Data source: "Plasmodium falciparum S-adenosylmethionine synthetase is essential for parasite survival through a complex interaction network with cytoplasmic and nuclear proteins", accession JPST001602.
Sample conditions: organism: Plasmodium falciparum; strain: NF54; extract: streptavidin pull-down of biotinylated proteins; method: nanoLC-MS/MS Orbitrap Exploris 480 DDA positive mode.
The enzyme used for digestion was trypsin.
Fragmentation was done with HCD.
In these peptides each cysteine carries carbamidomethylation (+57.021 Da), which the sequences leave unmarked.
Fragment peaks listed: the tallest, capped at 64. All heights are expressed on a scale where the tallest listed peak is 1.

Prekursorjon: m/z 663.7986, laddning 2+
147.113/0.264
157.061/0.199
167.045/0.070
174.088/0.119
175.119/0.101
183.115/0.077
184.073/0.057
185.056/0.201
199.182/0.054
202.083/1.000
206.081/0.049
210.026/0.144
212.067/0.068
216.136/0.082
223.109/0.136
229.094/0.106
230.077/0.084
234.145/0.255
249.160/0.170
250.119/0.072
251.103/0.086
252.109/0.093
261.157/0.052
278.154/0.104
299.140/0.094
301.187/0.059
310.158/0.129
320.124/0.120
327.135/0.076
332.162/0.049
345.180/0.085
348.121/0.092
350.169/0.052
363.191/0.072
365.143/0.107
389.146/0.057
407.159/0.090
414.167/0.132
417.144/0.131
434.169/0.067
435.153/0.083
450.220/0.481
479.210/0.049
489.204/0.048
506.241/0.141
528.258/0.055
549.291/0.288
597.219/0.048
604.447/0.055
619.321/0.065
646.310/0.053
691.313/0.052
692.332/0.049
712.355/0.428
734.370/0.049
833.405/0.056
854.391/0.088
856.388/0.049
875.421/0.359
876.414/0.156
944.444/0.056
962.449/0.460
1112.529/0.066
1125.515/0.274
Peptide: SNYSYYVSESK
Confidence: 99%
Molecular formula: C59H83N13O22
Calculated mass: 1325.5776 Da
Share of listed intensity explained: 64%
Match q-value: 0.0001
Observed mass: 1325.583 Da
Order taken from the database: S1-N2
Explained peaks:
147.11,y1
174.09,a2
184.07,b2-H2O
185.06,b2-NH3
202.08,b2
216.14,y2-H2O
223.11,internal YS-CO
234.15,y2
251.10,internal YS
299.14,internal YY-CO
327.14,internal YY
332.16,internal YVS-H2O
345.18,y3-H2O
348.12,b3-NH3
350.17,internal YVS
363.19,y3
365.14,b3
414.17,internal YSY
434.17,b4-H2O
435.15,b4-NH3
450.22,y4
549.29,y5
712.36,y6
875.42,y7
944.44,y8-H2O
962.45,y8
1125.52,y9